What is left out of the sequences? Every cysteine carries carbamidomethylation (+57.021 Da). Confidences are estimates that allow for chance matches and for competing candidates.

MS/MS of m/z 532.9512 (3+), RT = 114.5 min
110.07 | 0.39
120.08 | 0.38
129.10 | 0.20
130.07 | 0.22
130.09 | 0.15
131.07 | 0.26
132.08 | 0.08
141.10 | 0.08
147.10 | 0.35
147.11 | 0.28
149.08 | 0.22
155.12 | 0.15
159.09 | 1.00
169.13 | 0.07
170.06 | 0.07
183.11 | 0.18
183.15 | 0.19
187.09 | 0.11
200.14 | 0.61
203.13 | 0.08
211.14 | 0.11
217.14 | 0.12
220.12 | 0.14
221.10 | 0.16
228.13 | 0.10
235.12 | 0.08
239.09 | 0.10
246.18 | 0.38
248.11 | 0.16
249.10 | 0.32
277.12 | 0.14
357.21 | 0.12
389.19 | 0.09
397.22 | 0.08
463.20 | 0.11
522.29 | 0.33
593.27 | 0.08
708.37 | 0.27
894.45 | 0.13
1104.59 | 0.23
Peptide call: NLQHPLWWFEVK
Reliability: 99%
Modified residues: none
Monoisotopic mass: 1595.8249 Da
Bond coverage: 7 of 11
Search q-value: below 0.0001
Protein: Dynein axonemal intermediate chain 4 (BOP5, Q5XPS1)
Annotation: 110.07: immonium H, 120.08: immonium F, 129.10: y1-H2O, 130.09: y1-NH3, 147.11: y1, 159.09: immonium W, 183.15: PL-CO internal, 200.14: a2, 211.14: PL internal, 228.13: b2, 235.12: HP internal, 246.18: y2, 277.12: FE internal, 357.21: y3-H2O, 397.22: PLW internal, 463.20: WFE internal, 522.29: y4, 708.37: y5, 894.45: y6, 1104.59: y8

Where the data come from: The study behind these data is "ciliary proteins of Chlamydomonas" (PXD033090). Origin (species): Chlamydomonas reinhardtii. Sample details: strain: 21gr (CC-1690, mt+); genotype: wild type; material: cilia. Enzyme: trypsin. Mass spectrometer: Q Exactive HF. Fragmentation method: HCD.